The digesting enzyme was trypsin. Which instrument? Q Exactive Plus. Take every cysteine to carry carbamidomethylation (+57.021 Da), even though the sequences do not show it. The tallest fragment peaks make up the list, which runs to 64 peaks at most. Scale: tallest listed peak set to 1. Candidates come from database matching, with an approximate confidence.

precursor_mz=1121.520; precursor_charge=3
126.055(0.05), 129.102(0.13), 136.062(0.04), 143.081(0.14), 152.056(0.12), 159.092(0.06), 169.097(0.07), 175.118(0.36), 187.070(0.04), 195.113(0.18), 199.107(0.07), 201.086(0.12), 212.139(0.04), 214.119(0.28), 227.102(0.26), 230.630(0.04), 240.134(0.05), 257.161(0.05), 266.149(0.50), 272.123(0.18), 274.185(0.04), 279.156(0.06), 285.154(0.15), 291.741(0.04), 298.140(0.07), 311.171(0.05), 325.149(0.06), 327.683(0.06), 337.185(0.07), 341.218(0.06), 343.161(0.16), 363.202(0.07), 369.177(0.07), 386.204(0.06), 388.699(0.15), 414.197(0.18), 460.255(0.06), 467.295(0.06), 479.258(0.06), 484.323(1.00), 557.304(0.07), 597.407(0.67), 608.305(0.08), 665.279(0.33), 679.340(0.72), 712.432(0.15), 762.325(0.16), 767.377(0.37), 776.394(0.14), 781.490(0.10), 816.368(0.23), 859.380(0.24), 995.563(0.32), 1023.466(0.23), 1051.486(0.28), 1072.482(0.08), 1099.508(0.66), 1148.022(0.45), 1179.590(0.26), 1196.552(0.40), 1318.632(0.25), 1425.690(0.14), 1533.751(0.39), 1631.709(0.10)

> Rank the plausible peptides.
AAAAEPPAPPPPPPPEEDPEQDS[+79.9663]GPEDLPLVR [very strong]

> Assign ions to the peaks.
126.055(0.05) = none, 129.102(0.13) = none, 136.062(0.04) = none, 143.081(0.14) = b2+, 152.056(0.12) = none, 159.092(0.06) = none, 169.097(0.07) = int(PA), 175.118(0.36) = y1+, 187.070(0.04) = none, 195.113(0.18) = int(PP), 199.107(0.07) = int(EP-CO), 201.086(0.12) = int(AE), 212.139(0.04) = none, 214.119(0.28) = b3+, 227.102(0.26) = int(EP), 230.630(0.04) = none, 240.134(0.05) = none, 257.161(0.05) = y2-NH3+, 266.149(0.50) = int(PPA), 272.123(0.18) = int(AAE), 274.185(0.04) = y2+, 279.156(0.06) = none, 285.154(0.15) = b4+, 291.741(0.04) = none, 298.140(0.07) = int(AEP), 311.171(0.05) = none, 325.149(0.06) = none, 327.683(0.06) = none, 337.185(0.07) = none, 341.218(0.06) = none, 343.161(0.16) = int(AAAE), 363.202(0.07) = int(PPAP), 369.177(0.07) = int(AAEP), 386.204(0.06) = a5+, 388.699(0.15) = none, 414.197(0.18) = b5+, 460.255(0.06) = int(PPAPP), 467.295(0.06) = y4-NH3+, 479.258(0.06) = none, 484.323(1.00) = y4+, 557.304(0.07) = int(PPAPPP), 597.407(0.67) = y5+, 608.305(0.08) = b7+, 665.279(0.33) = int(PPPEED), 679.340(0.72) = b8+, 712.432(0.15) = y6+, 762.325(0.16) = none, 767.377(0.37) = y14-H3PO4++, 776.394(0.14) = b9+, 781.490(0.10) = none, 816.368(0.23) = y14++, 859.380(0.24) = none, 995.563(0.32) = none, 1023.466(0.23) = none, 1051.486(0.28) = none, 1072.482(0.08) = none, 1099.508(0.66) = y20-H3PO4++, 1148.022(0.45) = none, 1179.590(0.26) = y11-H3PO4+, 1196.552(0.40) = none, 1318.632(0.25) = none, 1425.690(0.14) = none, 1533.751(0.39) = y14-H3PO4+, 1631.709(0.10) = none